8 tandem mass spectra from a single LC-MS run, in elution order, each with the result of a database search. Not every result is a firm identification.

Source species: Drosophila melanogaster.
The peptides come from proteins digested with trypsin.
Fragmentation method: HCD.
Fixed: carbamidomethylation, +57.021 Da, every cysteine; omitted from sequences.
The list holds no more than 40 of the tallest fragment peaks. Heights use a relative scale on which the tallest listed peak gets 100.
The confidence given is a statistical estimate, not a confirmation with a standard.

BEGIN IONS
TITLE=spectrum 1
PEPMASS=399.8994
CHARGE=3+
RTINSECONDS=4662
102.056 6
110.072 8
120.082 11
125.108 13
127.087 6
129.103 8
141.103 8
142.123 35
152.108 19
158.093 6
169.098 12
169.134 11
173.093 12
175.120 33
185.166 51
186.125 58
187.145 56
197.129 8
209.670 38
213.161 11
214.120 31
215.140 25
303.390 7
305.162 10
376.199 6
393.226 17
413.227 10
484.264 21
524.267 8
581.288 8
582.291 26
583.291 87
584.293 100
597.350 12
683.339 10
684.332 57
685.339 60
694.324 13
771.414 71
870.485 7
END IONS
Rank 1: IVNVSSLAHTR isolated at M+1
Posterior probability: 0.99
Calculated monoisotopic mass: 1195.6673 Da
Backbone bonds with an ion: 7 of 10
Species: Drosophila melanogaster
Neutral mass: 1196.676 Da (M+1 peak)
Assigned peaks:
175.120: y1
413.227: y3
484.264: y4
597.350: y5
771.414: y7
870.485: y8
213.161: b2
158.093: y1-NH3
185.166: a2
110.072: immonium H

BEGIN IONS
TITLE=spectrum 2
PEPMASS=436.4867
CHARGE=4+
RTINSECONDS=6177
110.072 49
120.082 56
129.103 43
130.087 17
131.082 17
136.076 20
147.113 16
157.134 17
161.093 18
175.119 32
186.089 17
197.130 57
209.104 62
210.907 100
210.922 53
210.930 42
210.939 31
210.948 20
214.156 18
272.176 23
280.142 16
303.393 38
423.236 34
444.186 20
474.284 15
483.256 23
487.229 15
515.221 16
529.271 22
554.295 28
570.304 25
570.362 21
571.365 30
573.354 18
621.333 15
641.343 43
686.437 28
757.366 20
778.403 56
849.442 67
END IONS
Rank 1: QLTSAAIAHAHAFFTR isolated at M+1
Posterior probability: 0.99
Calculated monoisotopic mass: 1740.9060 Da
Backbone bonds with an ion: 8 of 15
Species: Drosophila melanogaster
Neutral mass: 1741.918 Da (M+1 peak)
Assigned peaks:
175.119: y1
423.236: y3
570.304: y4
641.343: y5
778.403: y6
849.442: y7
529.271: y9++
621.333: y11++
483.256: b5-H2O
554.295: b6-H2O
214.156: a2
280.142: AHA internal
110.072: immonium H
120.082: immonium F

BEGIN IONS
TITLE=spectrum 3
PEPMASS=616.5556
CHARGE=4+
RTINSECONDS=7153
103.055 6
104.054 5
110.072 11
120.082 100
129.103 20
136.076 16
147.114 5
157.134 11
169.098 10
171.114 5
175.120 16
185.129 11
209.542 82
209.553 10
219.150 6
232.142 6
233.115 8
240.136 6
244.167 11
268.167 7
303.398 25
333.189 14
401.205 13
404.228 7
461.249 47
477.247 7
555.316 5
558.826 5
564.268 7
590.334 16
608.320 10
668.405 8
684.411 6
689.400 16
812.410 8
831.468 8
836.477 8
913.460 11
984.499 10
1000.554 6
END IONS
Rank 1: KYNALVFVDECHATGFFGATGR isolated at M+3
Posterior probability: 0.99
Calculated monoisotopic mass: 2459.1692 Da
Backbone bonds with an ion: 13 of 21
Species: Drosophila melanogaster
Neutral mass: 2462.193 Da (M+3 peak)
Assigned peaks:
175.120: y1
232.142: y2
333.189: y3
404.228: y4
461.249: y5
608.320: y6
812.410: y8
913.460: y9
984.499: y10
477.247: b4
590.334: b5
689.400: b6
836.477: b7
157.134: AL-CO internal
185.129: AL internal
110.072: immonium H
120.082: immonium F
136.076: immonium Y

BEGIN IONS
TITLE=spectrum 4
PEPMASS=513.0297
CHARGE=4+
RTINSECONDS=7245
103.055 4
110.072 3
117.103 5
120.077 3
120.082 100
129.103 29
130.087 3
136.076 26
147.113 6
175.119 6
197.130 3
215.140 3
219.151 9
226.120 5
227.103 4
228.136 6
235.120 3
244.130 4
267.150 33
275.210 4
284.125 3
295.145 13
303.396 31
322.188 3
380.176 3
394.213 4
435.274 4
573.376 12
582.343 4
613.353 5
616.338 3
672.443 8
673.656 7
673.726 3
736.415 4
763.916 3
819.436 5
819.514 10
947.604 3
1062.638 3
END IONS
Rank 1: FFVQDSVYDKFVGQLKK isolated at M+1
Posterior probability: 0.99
Calculated monoisotopic mass: 2047.0779 Da
Backbone bonds with an ion: 11 of 16
Species: Drosophila melanogaster
Neutral mass: 2048.090 Da (M+1 peak)
Assigned peaks:
147.113: y1
275.210: y2
573.376: y5
672.443: y6
819.514: y7
947.604: y8
1062.638: y9
613.353: y10++
763.916: y13++
295.145: b2
394.213: b3
129.103: y1-H2O
130.087: y1-NH3
819.436: y14-NH3++
267.150: a2
228.136: VQ internal
244.130: DK internal
120.082: immonium F
136.076: immonium Y

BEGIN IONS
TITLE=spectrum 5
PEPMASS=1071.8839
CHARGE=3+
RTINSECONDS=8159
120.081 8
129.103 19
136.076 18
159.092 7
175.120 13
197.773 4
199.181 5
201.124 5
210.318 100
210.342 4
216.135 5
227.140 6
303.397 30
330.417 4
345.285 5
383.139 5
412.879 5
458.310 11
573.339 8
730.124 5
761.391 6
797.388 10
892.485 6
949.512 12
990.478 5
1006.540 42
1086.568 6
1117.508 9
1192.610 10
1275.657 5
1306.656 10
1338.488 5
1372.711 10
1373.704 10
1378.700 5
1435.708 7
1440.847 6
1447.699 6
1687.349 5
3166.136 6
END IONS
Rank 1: ISPYVTHKFNNLYSLENWGGATFDVALR isolated at M+1
Posterior probability: 0.85
Calculated monoisotopic mass: 3211.6091 Da
Backbone bonds with an ion: 10 of 27
Species: Drosophila melanogaster
Neutral mass: 3212.630 Da (M+1 peak)
Assigned peaks:
175.120: y1
458.310: y4
573.339: y5
892.485: y8
949.512: y9
1006.540: y10
1192.610: y11
1306.656: y12
1435.708: y13
201.124: b2
120.081: immonium F
136.076: immonium Y
159.092: immonium W

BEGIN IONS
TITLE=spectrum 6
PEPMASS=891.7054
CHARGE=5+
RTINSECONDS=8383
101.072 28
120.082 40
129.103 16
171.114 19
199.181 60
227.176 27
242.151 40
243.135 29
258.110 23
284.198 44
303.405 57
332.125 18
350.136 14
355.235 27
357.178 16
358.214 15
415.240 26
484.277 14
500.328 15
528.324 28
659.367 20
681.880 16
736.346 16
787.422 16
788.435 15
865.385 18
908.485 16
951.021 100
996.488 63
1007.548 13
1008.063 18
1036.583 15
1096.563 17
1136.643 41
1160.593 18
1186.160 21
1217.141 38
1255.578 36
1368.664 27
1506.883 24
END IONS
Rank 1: LLQEVDSFIPTPVRELDKPFLLPVENVYSIPGRGTVVTGR isolated at M+3
Posterior probability: 0.60
Neutral mass: 4453.491 Da (M+3 peak)
Assigned peaks:
681.880: y13++
788.435: y15++
951.021: y18++
1186.160: y22++
227.176: b2
355.235: b3
484.277: b4
199.181: a2
332.125: DSF-H2O internal
350.136: DSF internal
357.178: QEV internal
358.214: FIP internal
101.072: immonium Q
120.082: immonium F

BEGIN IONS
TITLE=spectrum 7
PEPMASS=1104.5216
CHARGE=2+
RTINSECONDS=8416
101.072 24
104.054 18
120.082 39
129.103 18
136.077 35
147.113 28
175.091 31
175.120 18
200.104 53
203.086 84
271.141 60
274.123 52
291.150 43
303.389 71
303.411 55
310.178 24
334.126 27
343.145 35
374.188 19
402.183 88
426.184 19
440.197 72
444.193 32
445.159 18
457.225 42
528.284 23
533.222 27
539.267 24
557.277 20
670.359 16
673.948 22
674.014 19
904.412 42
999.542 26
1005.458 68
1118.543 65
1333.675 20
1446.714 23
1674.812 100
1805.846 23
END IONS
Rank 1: MAAQMPMNTIITGGMMAFYK isolated at M+1
Posterior probability: 0.99
Calculated monoisotopic mass: 2206.0117 Da
Backbone bonds with an ion: 11 of 19
Species: Drosophila melanogaster
Neutral mass: 2207.029 Da (M+1 peak)
Assigned peaks:
147.113: y1
310.178: y2
528.284: y4
904.412: y8
1005.458: y9
1118.543: y10
1446.714: y13
1674.812: y15
1805.846: y16
203.086: b2
274.123: b3
402.183: b4
533.222: b5
129.103: y1-H2O
175.091: a2
374.188: a4
200.104: AQ internal
271.141: AAQ internal
334.126: MMA internal
343.145: PMN internal
444.193: PMNT internal
557.277: PMNTI internal
670.359: PMNTII internal
101.072: immonium Q
104.054: immonium M
120.082: immonium F
136.077: immonium Y

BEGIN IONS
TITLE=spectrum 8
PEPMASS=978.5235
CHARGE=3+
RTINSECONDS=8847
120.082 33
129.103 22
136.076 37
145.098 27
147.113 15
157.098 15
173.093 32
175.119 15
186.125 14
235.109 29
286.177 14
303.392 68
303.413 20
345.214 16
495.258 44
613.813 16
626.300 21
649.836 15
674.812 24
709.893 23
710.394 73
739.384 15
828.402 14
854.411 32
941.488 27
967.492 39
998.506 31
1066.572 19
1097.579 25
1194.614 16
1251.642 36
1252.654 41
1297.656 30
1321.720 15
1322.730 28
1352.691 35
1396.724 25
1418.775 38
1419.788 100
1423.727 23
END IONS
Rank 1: YGNLHGSVLGVEAVLATGQVLDLMSNFK isolated at M+1
Posterior probability: 0.99
Calculated monoisotopic mass: 2931.5164 Da
Backbone bonds with an ion: 18 of 27
Neutral mass: 2932.549 Da (M+1 peak)
Assigned peaks:
147.113: y1
495.258: y4
626.300: y5
739.384: y6
854.411: y7
967.492: y8
1066.572: y9
1194.614: y10
1251.642: y11
1352.691: y12
1423.727: y13
828.402: b8
941.488: b9
998.506: b10
1097.579: b11
613.813: b12++
1297.656: b13
1396.724: b14
129.103: y1-H2O
145.098: AT-CO internal
157.098: GV internal
173.093: AT internal
286.177: LAT internal
120.082: immonium F
136.076: immonium Y
1252.654: y11 isotope